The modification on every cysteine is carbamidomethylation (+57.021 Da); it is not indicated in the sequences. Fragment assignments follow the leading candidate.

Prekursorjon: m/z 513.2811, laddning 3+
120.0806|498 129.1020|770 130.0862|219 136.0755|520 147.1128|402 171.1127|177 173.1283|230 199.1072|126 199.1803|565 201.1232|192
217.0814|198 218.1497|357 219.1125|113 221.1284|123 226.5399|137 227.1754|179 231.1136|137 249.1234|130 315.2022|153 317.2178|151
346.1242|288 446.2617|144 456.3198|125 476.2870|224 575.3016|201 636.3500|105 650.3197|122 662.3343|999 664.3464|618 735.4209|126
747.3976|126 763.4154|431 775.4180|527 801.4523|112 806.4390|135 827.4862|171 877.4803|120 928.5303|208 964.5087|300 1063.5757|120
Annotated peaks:
| m/z | ion |
|---|---|
| 147.11 | y1 |
| 218.15 | y2 |
| 317.22 | y3 |
| 446.26 | y4 |
| 575.30 | y5 |
| 662.33 | y6 |
| 775.42 | y7 |
| 476.29 | b4 |
| 664.35 | b6 |
| 763.42 | b7 |
| 129.10 | y1-H2O |
| 130.09 | y1-NH3 |
| 201.12 | y2-NH3 |
| 636.35 | a6 |
| 735.42 | a7 |
| 171.11 | internal-VA |
| 217.08 | internal-SE |
| 346.12 | internal-SEE |
| 136.08 | immonium Y |
Shortlist:
1. KYALMGVLSEEVAK (near certain, 99%)
Chemical formula: C69H116N16O21S
Theoretical neutral mass: 1536.8222 Da
Error: -0.5 ppm
Protein match: tRNA(Met) cytidine acetate ligase (tmcAL, H9UEY4)
Observed mass: 1536.821 Da
Stretches of unproven order: K1-L4, M5-G6
Likely co-fragmented peptide: LLFTVSAFSKEPAK [z=3] - b2 227.18, y3 315.20, y7 806.44, y8 877.48, y9 964.51, y10 1063.58

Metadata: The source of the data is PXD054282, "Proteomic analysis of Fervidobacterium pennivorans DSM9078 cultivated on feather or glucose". This sample is of Fervidobacterium pennivorans DSM 9078 origin. The peptides come from proteins digested with trypsin. What were the spectra measured on? Orbitrap Exploris 480.